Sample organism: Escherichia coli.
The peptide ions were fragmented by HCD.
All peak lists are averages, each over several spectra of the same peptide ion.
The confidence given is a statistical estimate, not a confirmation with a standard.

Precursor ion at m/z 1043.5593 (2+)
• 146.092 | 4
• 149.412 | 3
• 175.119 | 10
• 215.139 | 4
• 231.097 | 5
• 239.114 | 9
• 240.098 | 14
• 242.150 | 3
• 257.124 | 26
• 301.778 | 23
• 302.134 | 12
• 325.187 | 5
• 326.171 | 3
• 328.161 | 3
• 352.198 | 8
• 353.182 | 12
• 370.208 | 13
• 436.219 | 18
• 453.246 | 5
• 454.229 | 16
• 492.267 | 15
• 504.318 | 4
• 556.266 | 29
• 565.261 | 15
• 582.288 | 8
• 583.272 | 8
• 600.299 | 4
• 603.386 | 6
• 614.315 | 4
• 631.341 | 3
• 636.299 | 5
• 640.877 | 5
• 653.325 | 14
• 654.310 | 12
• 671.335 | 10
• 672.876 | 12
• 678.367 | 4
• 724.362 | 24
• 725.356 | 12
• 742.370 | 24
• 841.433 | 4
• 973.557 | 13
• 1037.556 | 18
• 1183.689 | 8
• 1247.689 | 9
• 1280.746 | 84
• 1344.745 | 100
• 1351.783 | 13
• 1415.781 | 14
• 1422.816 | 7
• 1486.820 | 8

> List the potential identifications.
* QQLTEAAPPLPVVSVPHM[+15.9949]R (99%)

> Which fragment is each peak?
ion	m/z
y1	175.12
y4	556.27
y7	841.43
y9	1037.56
y11	1247.69
y12++	672.88
y13	1415.78
y14	1486.82
b2	257.12
b3	370.21
b5	600.30
b6	671.34
b7	742.37
b13	1344.75
y4-CH4SO	492.27
y6-CH4SO	678.37
y9-CH4SO	973.56
y11-CH4SO	1183.69
y12-CH4SO	1280.75
y12-CH4SO++	640.88
y13-CH4SO	1351.78
y14-CH4SO	1422.82
b2-H2O	239.11
b2-NH3	240.10
b3-H2O	352.20
b3-NH3	353.18
b4-H2O	453.25
b4-NH3	454.23
b5-H2O	582.29
b5-NH3	583.27
b6-H2O	653.33
b6-NH3	654.31
b7-H2O	724.36
int(LT)	215.14
int(TE)	231.10
int(QL)	242.15
int(TEA)	302.13
int(PPLPV)	504.32
int(PPLPVV)	603.39
b7-H2O 13C	725.36

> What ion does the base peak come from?
The peak at m/z 1344.745 belongs to b13, i.e. the first 13 residues (QQLTEAAPPLPVV), charge 1+.

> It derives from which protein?
Anthranilate synthase component 1 (trpE, P00895), residues 217 to 235.